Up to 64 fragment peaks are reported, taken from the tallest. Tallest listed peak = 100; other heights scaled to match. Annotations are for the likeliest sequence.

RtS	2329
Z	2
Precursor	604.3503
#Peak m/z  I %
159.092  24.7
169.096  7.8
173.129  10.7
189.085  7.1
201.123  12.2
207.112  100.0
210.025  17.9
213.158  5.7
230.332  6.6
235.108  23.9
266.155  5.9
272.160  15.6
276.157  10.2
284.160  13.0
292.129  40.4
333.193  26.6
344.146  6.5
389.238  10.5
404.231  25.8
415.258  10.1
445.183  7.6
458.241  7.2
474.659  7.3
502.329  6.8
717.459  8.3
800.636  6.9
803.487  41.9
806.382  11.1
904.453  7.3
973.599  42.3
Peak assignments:
ion	m/z
y2 +EK	276.157
y3 +L	389.238
y4 +L	502.329
y7 +STI	803.487
y9 +GI	973.599
b2 +SF	235.108
b3 +G	292.129
a2	207.112
int(IS-CO)	173.129
int(ST)	189.085
int(IS)	201.123
int(ISTI)	415.258
Peptide matches:
1. SFGISTILLEK (prob. 99%)
Modifications: none
Formula: C56H94N12O17
Monoisotopic mass: 1206.6860 Da
Cleavages seen: 6 of 10
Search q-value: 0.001
Peptide ends: one end was not made by the enzyme
Residues the ladder does not order: S1-F2, S5-I7, E10-K11

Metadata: Species sampled: Nicotiana benthamiana. Conditions of this sample: material: leaf; treatment: biotin labelling; time: 30 min; extract: streptavidin enrichment of biotinylated proteins. Protease for the digest: trypsin. Recorded with HCD fragmentation (instrument: Q Exactive).